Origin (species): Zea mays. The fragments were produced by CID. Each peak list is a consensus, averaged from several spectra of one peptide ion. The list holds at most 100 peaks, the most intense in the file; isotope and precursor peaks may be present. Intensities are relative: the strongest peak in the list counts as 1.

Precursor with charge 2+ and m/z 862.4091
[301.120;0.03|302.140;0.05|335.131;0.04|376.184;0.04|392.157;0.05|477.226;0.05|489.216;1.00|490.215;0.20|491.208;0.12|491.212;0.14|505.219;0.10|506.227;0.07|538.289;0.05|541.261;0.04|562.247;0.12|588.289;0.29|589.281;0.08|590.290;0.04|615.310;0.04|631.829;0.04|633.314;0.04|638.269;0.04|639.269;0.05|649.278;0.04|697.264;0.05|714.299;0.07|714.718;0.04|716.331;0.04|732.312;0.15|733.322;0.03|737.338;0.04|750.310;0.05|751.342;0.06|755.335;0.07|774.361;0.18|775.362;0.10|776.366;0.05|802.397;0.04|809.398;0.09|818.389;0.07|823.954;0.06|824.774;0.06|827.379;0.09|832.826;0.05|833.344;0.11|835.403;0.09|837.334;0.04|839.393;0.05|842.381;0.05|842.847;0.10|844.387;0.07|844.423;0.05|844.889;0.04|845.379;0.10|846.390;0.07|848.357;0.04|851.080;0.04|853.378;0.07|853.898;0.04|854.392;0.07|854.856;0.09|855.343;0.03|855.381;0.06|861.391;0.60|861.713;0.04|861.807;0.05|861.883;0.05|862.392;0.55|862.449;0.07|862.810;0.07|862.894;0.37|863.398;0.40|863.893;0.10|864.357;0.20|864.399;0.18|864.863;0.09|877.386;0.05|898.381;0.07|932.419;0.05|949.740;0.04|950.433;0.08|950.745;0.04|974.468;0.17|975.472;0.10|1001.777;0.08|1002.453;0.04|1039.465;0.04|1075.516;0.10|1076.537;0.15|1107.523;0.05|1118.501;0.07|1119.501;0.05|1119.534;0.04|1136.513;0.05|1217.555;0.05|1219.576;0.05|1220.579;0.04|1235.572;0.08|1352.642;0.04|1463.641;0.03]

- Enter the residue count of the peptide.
  15 residues long.

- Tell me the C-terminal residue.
  Arginine [R].

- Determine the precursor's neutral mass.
  From (m/z − 1.00728) × 2 we get 1722.804 Da.

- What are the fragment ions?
  392.157 -> y(3); 489.216 -> y(4); 588.289 -> y(5); 774.361 -> y(6); 974.468 -> y(8); 1075.516 -> y(9); 1219.576 -> y(11); 1463.641 -> y(13); 732.312 -> y(13)²⁺; 376.184 -> b(3); 505.219 -> b(4); 562.247 -> b(5); 649.278 -> b(6); 750.310 -> b(7); 950.433 -> b(9); 1136.513 -> b(10); 1235.572 -> b(11); 844.387 -> y(7)-NH3; 845.379 -> b(8)-H2O; 932.419 -> b(9)-H2O; 1118.501 -> b(10)-H2O; 1217.555 -> b(11)-H2O; 477.226 -> a(4); 853.378 -> prec-H2O²⁺; 853.898 -> prec-NH3²⁺; 862.392 -> prec²⁺; 490.215 -> y(4) 13C; 491.212 -> y(4) 13C2; 775.362 -> y(6) 13C; 776.366 -> y(6) 13C2; 846.390 -> b(8)-H2O 13C; 854.392 -> prec-NH3²⁺ 13C; 862.894 -> prec²⁺ 13C; 863.398 -> prec²⁺ 13C2; 863.893 -> prec²⁺ 13C3; 975.472 -> y(8) 13C; 1119.501 -> b(10)-H2O 13C; 1220.579 -> y(11) 13C

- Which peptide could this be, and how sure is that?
  LFDEGSTISWVPC[Carbamidomethyl]GR
Match confidence: high, 99%

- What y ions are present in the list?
  y3, y4, y5, y6, y8, y9, y11 and y13.